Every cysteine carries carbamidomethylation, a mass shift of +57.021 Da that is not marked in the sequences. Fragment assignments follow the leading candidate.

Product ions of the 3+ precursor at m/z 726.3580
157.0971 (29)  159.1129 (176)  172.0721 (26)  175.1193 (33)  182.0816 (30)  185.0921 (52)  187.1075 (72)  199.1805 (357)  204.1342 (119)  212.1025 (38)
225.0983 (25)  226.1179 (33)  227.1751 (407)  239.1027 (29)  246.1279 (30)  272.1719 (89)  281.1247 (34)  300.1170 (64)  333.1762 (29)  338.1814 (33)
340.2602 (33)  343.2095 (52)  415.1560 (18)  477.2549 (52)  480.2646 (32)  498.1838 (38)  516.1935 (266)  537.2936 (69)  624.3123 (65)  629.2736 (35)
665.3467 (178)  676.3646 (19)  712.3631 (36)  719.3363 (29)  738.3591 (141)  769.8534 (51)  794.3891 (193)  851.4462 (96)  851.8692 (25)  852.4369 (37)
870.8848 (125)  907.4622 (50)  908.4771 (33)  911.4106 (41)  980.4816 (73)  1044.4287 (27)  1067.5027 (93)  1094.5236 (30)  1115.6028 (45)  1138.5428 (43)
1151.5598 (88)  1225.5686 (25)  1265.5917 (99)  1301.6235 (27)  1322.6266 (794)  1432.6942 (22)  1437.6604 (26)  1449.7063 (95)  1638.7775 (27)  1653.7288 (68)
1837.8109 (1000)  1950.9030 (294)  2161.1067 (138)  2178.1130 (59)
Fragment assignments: {"y1+ +R": 175.1193, "y2+ +P": 272.1719, "y3+ +A": 343.2095, "y4+ +H": 480.2646, "y5+ +G": 537.2936, "y7+ +GA": 665.3467, "y7++": 333.1762, "y8+ +E": 794.3891, "y9+ +I": 907.4622, "y10+ +C": 1067.5027, "y11+ +A": 1138.5428, "y12+ +S": 1225.5686, "y13+ +P": 1322.6266, "y14+ +D": 1437.6604, "y14++": 719.3363, "y15++ +T": 769.8534, "y16+ +D": 1653.7288, "y17++ +S": 870.8848, "y18+ +P": 1837.8109, "y19+ +L": 1950.9030, "b2+ +LI": 227.1751, "b3+ +L": 340.2602, "a2+": 199.1805, "internal PS-CO": 157.0971, "internal PS": 185.0921, "internal PSD": 300.1170, "internal PSDTD": 516.1935}
Candidate peptides:
#1 LILPSDTDPSACIEGAGHAPR (0.99)
Mods: only the fixed ones
Precursor error: -2.8 ppm
Matched intensity: 69%
Bonds covered: 18 of 20
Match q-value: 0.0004
Organism: Nematostella vectensis
Observed mass: 2176.052 Da
Residues the ladder does not order: G15-A16

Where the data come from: Sample origin: Nematostella vectensis. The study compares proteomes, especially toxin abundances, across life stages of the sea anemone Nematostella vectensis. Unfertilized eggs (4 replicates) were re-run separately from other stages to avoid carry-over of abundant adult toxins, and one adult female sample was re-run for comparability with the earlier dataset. The proteins underwent trypsin digestion. Instrument used: Q Exactive. These are deconvoluted peaks, so an ion of higher charge, the precursor included, can appear at its 1+ m/z.